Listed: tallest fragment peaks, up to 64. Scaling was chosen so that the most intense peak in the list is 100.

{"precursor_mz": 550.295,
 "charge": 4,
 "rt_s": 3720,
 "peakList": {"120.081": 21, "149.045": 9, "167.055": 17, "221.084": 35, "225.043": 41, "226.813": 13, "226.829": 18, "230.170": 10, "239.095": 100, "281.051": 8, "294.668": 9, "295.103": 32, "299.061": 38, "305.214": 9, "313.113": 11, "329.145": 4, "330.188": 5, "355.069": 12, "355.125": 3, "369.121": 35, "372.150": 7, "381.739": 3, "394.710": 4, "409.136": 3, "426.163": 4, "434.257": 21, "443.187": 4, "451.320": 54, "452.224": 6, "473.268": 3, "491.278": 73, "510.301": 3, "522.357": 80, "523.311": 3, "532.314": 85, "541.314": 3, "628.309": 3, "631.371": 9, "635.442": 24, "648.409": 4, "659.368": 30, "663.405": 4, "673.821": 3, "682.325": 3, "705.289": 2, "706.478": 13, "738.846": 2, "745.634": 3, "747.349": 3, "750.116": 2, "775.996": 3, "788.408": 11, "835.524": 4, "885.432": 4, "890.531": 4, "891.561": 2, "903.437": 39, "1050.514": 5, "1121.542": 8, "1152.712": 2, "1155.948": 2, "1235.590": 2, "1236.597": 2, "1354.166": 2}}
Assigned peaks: 451.320 (y1 +K[TMTpro]), 522.357 (y2 +A), 635.442 (y3 +I), 706.478 (y4 +A), 835.524 (y5 +E), 434.257 (b1 +[TMTpro]-E), 491.278 (b2 +G), 659.368 (b4 +PA), 788.408 (b5 +E), 903.437 (b6 +D), 1050.514 (b7 +F), 1121.542 (b8 +A), 1235.590 (b9 +N), 473.268 (b2-H2O), 885.432 (b6-H2O), 631.371 (a4), 329.145 (int QEA), 372.150 (int NQE), 443.187 (int ANQE), 120.081 (imm. F), 305.214 (whole tag), 1236.597 (b9 isotope)
Rank 1: [TMTpro]-EGPAEDFANQEAIAK[TMTpro] (99%)
Modified residues: a TMTpro tag on the N-terminus and a TMTpro tag on K15; Share of listed intensity explained: 44%; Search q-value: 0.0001; Neutral mass: 2197.151 Da; Stretches of unproven order: P3-A4

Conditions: Peptides were produced with trypsin as the protease. Tandem mass spectra were obtained on Orbitrap Fusion Lumos.